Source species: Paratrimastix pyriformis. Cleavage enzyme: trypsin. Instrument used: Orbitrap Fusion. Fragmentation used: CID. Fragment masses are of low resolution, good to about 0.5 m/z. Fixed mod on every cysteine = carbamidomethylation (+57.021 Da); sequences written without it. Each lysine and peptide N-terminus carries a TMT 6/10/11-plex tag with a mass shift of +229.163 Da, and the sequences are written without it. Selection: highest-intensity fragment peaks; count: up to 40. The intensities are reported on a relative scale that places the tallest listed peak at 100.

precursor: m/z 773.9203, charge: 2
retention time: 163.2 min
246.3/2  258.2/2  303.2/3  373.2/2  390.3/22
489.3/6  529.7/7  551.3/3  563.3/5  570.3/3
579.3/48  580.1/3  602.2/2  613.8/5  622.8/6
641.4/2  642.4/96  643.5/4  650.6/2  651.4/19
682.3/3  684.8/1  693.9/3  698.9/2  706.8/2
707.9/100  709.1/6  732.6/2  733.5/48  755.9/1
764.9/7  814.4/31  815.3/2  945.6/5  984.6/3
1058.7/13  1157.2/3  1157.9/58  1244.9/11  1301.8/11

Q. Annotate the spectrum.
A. y(2) 246.3; y(3) 303.2; y(4) 390.3; y(5) 489.3; b(3) 563.3; b(5) 733.5; y(8) 814.4; y(8) 13C 815.3; b(7) 945.6; y(10) 984.6; b(8) 1058.7; b(9) 1157.9; b(10) 1244.9; b(11) 1301.8

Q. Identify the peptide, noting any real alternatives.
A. GFEGLPDLVSGLN (confidence 0.99)

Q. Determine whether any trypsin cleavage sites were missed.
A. It has none.

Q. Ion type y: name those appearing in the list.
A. y2, y3, y4, y5, y8 and y10.

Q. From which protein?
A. Nascent polypeptide-associated complex subunit beta (PAPYR_10044, A0ABQ8U6W8), residues 116 to 128.